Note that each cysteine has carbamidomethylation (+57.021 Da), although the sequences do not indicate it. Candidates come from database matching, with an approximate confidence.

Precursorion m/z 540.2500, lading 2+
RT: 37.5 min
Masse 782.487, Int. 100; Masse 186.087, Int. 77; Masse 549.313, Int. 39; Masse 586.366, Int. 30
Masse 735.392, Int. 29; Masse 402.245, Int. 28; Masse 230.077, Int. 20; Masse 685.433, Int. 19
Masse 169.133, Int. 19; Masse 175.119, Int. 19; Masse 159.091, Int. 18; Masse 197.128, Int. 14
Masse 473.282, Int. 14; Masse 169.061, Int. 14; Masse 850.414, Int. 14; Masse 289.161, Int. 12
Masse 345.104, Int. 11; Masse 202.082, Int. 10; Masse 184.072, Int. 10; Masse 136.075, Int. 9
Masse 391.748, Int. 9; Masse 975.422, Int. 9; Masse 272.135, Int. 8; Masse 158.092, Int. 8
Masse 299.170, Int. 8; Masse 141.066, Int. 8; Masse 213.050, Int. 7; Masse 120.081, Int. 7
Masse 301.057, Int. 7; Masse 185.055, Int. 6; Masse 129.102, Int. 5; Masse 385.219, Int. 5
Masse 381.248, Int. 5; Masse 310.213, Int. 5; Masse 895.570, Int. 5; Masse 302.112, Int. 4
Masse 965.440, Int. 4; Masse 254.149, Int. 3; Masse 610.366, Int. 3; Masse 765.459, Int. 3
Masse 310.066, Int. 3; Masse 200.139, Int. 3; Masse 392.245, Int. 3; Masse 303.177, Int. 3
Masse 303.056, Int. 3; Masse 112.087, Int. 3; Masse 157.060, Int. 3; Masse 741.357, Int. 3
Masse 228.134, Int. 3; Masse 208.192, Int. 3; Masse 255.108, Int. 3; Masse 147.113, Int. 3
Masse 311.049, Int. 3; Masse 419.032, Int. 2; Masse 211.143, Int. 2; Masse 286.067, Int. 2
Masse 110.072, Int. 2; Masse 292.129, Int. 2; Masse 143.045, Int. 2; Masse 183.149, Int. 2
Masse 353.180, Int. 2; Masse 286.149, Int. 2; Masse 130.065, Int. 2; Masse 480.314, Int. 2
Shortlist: {"NDDWFINR": "99%"}
Molecular formula: C48H66N14O15
Calculated mass: 1078.4832 Da
Explained intensity: 35%
Backbone bonds with an ion: 7 of 7
Precursor neutral mass: 1078.485 Da
Order not fixed by the main ion series: none
Fragment annotation: [(112.09, "immonium R-NH3"), (120.08, "immonium F"), (158.09, "y1-NH3"), (159.09, "immonium W"), (175.12, "y1"), (202.08, "a2"), (213.05, "b2-NH3"), (230.08, "b2"), (272.14, "y2-NH3"), (289.16, "y2"), (345.10, "b3"), (385.22, "y3-NH3"), (402.25, "y3"), (549.31, "y4"), (735.39, "y5"), (850.41, "y6"), (965.44, "y7")]

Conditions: Proteins were digested with trypsin. Spectra were recorded on Q Exactive using HCD fragmentation.